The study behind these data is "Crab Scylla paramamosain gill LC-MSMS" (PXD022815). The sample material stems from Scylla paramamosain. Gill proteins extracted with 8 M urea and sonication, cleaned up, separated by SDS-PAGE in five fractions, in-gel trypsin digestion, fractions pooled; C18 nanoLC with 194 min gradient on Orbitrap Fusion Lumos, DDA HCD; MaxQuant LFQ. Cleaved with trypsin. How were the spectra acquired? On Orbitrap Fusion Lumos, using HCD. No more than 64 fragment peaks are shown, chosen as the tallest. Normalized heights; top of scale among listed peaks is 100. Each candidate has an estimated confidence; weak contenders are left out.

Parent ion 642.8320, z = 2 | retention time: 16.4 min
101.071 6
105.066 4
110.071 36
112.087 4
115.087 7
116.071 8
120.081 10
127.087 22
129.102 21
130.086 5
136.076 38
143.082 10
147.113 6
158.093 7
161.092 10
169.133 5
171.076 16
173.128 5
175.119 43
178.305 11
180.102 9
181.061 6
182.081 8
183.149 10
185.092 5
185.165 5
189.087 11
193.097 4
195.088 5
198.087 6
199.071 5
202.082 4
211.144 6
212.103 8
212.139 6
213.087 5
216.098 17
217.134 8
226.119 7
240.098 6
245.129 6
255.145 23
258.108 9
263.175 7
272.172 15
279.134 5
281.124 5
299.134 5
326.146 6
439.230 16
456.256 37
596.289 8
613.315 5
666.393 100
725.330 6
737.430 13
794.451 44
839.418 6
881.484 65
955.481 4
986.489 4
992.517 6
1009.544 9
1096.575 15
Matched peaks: 175.119 y1 +R, 272.172 y2 +P, 456.256 y4 +PS, 666.393 y6 +PL, 737.430 y7 +A, 794.451 y8 +G, 881.484 y9 +S, 1009.544 y10 +Q, 1096.575 y11 +S, 189.087 b2 +ST, 158.093 y1-NH3, 255.145 y2-NH3, 439.230 y4-NH3, 992.517 y10-NH3, 171.076 b2-H2O, 258.108 b3-H2O, 161.092 a2, 183.149 internal PL-CO, 185.092 internal PS, 198.087 internal SQ-H2O, 211.144 internal PL, 216.098 internal SQ, 226.119 internal GAP, 101.071 imm Q, 112.087 imm R-NH3
ID: STSQSGAPLPSPR, confident, 99%
Mods: none | Monoisotopic mass: 1283.6470 Da | Intensity explained: 60% | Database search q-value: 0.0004 | Protein: Clip domain-containing protein (O3P69_013269, A0AAW0TZ98) | Protein's organism: Scylla paramamosain | Residues the ladder does not order: S1-T2, P8-L9, P10-S11